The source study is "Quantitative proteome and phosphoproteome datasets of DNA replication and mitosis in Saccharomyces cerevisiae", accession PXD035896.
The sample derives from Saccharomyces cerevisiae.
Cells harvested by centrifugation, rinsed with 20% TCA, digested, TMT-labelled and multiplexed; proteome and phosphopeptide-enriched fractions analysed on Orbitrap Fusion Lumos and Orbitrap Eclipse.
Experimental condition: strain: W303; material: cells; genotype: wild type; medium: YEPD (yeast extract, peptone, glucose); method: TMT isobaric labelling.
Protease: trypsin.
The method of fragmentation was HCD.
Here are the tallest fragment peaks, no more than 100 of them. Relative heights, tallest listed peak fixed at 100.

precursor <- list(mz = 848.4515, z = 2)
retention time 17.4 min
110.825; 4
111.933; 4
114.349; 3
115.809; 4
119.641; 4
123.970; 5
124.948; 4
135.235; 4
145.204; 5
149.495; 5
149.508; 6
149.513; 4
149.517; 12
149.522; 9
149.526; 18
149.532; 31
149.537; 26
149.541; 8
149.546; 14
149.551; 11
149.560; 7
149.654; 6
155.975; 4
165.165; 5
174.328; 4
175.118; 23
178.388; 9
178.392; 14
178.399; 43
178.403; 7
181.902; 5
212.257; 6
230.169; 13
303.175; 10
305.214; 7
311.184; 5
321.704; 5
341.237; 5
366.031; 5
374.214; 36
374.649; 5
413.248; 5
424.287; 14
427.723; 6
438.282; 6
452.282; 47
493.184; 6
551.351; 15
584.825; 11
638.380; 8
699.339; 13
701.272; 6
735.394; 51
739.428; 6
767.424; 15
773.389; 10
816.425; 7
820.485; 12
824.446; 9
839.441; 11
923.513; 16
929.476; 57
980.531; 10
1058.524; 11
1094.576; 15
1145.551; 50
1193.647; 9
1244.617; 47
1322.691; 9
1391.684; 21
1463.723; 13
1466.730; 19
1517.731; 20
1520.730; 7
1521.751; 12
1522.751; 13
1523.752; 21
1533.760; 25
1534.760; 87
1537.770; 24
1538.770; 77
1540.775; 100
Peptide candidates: {"(tmtpro)-FVSEGVGNVEAQR": "99%"}
Calculated monoisotopic mass: 1694.8912 Da | Precursor mass error: -1.6 ppm | Matched intensity: 34% | Neutral mass: 1694.888 Da
Fragment matches:
mz,ion
175.118,y1+
303.175,y2+
305.214,whole tag
374.214,y3+
424.287,a1+
427.723,y8-H2O++
452.282,b1+
551.351,b2+
638.380,b3+
699.339,y6-NH3+
739.428,a4+
767.424,b4+
773.389,y7+
824.446,b5+
839.441,precursor-H2O++
923.513,b6+
929.476,y9+
980.531,b7+
1058.524,y10+
1094.576,b8+
1145.551,y11+
1193.647,b9+
1244.617,y12+
1322.691,b10+